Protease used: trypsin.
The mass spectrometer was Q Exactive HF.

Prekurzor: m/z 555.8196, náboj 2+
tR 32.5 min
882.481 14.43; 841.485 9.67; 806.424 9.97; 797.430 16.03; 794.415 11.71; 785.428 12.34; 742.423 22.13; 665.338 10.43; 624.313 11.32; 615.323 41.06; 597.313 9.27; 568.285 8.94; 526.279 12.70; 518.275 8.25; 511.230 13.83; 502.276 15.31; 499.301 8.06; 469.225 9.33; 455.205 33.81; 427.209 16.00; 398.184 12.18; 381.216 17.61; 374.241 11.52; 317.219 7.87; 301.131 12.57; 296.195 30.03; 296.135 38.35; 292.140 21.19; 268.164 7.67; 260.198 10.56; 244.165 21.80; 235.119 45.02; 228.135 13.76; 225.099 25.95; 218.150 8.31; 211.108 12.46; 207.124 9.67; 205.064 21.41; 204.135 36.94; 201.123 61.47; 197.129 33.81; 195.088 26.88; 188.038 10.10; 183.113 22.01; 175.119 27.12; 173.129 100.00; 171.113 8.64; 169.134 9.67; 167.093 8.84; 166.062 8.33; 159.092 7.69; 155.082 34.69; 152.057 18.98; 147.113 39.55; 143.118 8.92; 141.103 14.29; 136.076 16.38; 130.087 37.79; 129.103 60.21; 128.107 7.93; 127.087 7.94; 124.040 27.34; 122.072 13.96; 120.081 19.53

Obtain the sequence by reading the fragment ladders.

A neutral mass of 1109.625 Da follows from the precursor at m/z 555.8196 with charge 2+.

We read the y series from the C-terminus, starting from water plus a proton (19.018):
y1 147.113: +128.095 = K
y2 204.135: +57.022 = G
y3 317.219: +113.084 = L/I
y4 374.241: +57.022 = G
Remainder from the last y ion to MH+: 736.39 = a gap that this step does not resolve

b series | from N-terminus | start H+ (1.007):
b2 195.088: +194.081 = possibly G + H (order not shown)
b3 296.135: +101.047 = T
b5 511.230: +215.095 = possibly N + T, or Q + S (order not shown)
b6 624.313: +113.083 = L/I
b8 794.415: +170.102 = possibly A + V, or G + L/I (order not shown)
Beyond the last b ion, up to the whole peptide (MH+, less water): 298.21 = a gap that this step does not resolve

Across the two ladders, b 624.313 to the complement of y 374.241: 113.09 = L/I

Together the steps give [gap 194.081]T[gap 215.095]LLGLGK, with each open stretch written as its mass. Read L as L or I.

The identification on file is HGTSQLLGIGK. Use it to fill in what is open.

HG weighs 194.080, for the gap of 194.081.
SQ weighs 215.091, for the gap of 215.095.
Peptide mass: 1109.619 Da (calculated).

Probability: 0.99
Identified fragments: 129.10 [y1-H2O] | 147.11 [y1] | 296.14 [b3] | 130.09 [y1-NH3] | 204.14 [y2] | 195.09 [b2] | 244.17 [y5²⁺] | 511.23 [b5] | 794.42 [b8] | 374.24 [y4] | 624.31 [b6] | 167.09 [a2] | 317.22 [y3]
Looks chimeric with: INPGLPHYAK (2+, m/z 555.31): 218.15 [y2] | 228.14 [b2] | 381.22 [y3] | 518.28 [y4] | 615.32 [y5] | 785.43 [y7] | 882.48 [y8]